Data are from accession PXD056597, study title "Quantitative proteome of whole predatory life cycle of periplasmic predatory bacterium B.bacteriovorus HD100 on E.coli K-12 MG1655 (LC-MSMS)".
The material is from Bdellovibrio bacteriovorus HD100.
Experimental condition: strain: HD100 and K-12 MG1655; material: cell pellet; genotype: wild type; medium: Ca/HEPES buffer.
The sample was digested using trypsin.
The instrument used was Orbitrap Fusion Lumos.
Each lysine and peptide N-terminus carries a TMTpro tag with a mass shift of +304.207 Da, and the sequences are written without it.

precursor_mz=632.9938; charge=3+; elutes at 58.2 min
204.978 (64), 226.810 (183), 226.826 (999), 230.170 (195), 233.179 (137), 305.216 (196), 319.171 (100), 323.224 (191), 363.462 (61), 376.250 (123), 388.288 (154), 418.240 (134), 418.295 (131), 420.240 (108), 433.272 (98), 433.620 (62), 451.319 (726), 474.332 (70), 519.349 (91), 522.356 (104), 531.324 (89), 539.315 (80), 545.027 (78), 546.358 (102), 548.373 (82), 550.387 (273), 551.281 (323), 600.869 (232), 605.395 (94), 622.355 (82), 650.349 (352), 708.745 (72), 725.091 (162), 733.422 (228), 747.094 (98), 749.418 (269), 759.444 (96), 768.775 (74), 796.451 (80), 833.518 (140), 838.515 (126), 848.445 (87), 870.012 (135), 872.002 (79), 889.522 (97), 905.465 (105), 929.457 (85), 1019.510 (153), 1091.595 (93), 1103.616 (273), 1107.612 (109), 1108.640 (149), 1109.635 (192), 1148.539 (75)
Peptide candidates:
  DMVVENGDTTLVSGR: 0.99
PTMs: only the fixed ones
Molecular formula: C72[13C]7H134N20[15N]2O29S
Calculated monoisotopic mass: 1895.9583 Da
Error: +0.7 ppm
Matched intensity: 26%
From protein: Fido domain-containing protein (Bd2033, Q6MLH7)
Observed mass: 1895.960 Da
Residues the ladder does not order: S13-R15
Fragment ions: 305.22 -> cleaved tag, 319.17 -> y3, 418.24 -> y4, 420.24 -> b1, 531.32 -> y5, 551.28 -> b2, 622.36 -> a3, 650.35 -> b3, 733.42 -> y7, 749.42 -> b4, 848.45 -> y8, 905.47 -> y9, 1019.51 -> y10